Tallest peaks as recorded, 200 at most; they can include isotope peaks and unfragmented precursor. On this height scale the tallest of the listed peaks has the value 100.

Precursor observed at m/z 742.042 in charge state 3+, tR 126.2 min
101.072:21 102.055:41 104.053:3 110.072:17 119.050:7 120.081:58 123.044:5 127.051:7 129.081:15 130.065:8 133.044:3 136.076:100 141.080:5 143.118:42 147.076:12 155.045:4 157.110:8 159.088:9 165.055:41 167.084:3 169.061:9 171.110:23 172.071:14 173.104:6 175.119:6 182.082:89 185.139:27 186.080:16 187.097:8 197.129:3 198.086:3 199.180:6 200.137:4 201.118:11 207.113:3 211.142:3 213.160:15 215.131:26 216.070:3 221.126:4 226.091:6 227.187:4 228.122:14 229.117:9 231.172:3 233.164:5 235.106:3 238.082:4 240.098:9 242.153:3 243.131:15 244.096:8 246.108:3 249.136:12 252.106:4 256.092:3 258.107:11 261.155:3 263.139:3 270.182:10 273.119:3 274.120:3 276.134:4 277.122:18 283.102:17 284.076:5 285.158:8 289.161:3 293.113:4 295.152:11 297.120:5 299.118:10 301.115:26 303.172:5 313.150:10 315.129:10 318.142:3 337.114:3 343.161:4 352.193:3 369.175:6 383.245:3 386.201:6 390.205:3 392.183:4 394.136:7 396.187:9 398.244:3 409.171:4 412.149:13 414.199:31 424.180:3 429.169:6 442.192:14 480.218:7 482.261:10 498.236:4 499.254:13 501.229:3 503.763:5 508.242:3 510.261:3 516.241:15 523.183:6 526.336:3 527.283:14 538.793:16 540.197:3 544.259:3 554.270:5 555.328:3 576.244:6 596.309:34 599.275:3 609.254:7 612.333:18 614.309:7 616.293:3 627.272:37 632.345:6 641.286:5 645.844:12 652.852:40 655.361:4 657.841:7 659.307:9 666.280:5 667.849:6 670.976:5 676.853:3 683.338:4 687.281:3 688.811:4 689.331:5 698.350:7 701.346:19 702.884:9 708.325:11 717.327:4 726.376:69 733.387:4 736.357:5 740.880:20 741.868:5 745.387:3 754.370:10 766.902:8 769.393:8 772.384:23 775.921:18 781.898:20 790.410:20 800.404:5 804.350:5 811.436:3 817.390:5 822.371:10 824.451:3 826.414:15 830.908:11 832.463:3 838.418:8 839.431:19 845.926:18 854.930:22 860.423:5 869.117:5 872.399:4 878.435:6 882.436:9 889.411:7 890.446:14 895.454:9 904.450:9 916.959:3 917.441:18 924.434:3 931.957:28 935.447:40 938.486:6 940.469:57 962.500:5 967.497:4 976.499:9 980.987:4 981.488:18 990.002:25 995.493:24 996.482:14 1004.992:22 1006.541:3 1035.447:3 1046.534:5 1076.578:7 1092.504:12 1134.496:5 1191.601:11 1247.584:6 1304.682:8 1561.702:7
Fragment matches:
182.082	y(1)
229.117	b(2)
414.199	b(4)
527.283	b(5)
614.309	b(6)
701.346	b(7)
772.384	b(8)
935.447	b(9)
1247.584	b(12)
1561.702	b(15)
396.187	b(4)-H2O
510.261	b(5)-NH3
596.309	b(6)-H2O
683.338	b(7)-H2O
754.370	b(8)-H2O
917.441	b(9)-H2O
386.201	a(4)
246.108	int(SSA)
270.182	int(LVG)
285.158	int(GQV)
297.120	int(QEG-H2O)
301.115	int(DGQ)
313.150	int(PSQ)
315.129	int(QEG)
409.171	int(SSAY)
442.192	int(PSQE)
627.272	int(PSQEGQ)
101.072	imm. Q
102.055	imm. E
136.076	imm. Y
Top candidate: LDGQISSAYPSQEGQVLVGIY
Probability correct: 0.90
Mods: none
Elemental formula: C99H154N24O34
Calculated monoisotopic mass: 2223.1059 Da
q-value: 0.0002
Residues whose order the peaks leave open: L1-D2, G3-Q4, P10-Q12, E13-Q15, V16-I20

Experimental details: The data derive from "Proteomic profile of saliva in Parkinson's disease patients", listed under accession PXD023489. The sample comes from Homo sapiens. The study asks whether the salivary proteome differs between Parkinson's disease patients and age- and sex-matched healthy controls, as a potential source of biomarkers. Saliva from 24 patients and 15 controls was analysed by label-free LC-MS/MS, and upstream regulators were predicted. Conditions of this sample: material: saliva. Digestion protease: trypsin. Spectrometer: Q Exactive.